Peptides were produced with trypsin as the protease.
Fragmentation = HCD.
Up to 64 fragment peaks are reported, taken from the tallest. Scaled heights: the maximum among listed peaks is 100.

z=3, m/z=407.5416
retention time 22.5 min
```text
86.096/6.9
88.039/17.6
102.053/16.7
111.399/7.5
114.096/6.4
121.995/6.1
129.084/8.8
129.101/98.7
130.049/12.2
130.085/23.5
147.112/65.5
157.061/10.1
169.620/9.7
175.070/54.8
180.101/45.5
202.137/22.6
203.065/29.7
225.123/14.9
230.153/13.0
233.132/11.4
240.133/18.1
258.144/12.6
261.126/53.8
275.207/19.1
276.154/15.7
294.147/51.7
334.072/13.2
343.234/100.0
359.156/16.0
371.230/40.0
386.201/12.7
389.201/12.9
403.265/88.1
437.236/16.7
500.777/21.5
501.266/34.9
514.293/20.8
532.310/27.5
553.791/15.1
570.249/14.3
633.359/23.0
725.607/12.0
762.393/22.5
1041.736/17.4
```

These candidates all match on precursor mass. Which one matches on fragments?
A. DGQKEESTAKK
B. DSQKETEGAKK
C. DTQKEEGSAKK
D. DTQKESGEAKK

Candidate B. Matched b and y ions per candidate: 2 for A, 8 for B, 2 for C and 3 for D.

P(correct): 99%
Peak annotations:
88.039 → a1
102.053 → imm(E)
129.101 → y1-H2O
130.085 → y1-NH3
147.112 → y1
175.070 → a2
202.137 → y4++
203.065 → b2
258.144 → y5-NH3++
275.207 → y2
359.156 → internal TEGA
386.201 → internal QKE
403.265 → y4
437.236 → y8-NH3++
500.777 → y9-H2O++
501.266 → y9-NH3++
514.293 → y5-H2O
532.310 → y5
570.249 → b5-H2O
633.359 → y6
762.393 → y7